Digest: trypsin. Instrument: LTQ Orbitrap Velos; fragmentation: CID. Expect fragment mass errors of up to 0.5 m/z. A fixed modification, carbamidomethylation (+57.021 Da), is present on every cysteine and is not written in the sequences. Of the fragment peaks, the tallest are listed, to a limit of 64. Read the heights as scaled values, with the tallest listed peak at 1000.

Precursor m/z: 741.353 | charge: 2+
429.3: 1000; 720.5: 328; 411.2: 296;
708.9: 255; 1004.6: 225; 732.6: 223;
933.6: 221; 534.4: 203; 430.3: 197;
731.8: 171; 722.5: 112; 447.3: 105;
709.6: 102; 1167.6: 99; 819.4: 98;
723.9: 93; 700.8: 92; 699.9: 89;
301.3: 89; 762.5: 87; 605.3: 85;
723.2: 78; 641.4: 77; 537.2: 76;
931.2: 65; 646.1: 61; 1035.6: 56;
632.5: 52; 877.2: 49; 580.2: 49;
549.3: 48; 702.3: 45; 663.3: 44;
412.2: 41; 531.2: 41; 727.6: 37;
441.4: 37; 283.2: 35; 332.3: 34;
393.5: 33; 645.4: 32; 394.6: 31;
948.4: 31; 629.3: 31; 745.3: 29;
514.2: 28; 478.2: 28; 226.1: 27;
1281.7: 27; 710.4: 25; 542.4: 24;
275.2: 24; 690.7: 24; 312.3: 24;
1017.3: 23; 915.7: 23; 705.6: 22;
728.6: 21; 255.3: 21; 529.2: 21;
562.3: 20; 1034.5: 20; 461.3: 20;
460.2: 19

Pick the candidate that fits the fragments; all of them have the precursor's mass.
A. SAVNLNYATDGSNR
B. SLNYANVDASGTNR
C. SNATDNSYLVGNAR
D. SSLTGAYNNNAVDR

B
Matched b and y ion counts: 2 for A, 17 for B, 3 for C and 1 for D.

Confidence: 0.99
Fragment ions: 447.3 (y4), 534.4 (y5), 605.3 (y6), 720.5 (y7), 819.4 (y8), 933.6 (y9), 1004.6 (y10), 1167.6 (y11), 1281.7 (y12), 641.4 (y12(2+)), 478.2 (b4), 549.3 (b5), 663.3 (b6), 762.5 (b7), 948.4 (b9), 1035.6 (b10), 429.3 (y4-18), 702.3 (y7-18), 460.2 (b4-18), 461.3 (b4-17), 645.4 (b6-18), 745.3 (b7-17), 732.6 (precursor-18(2+))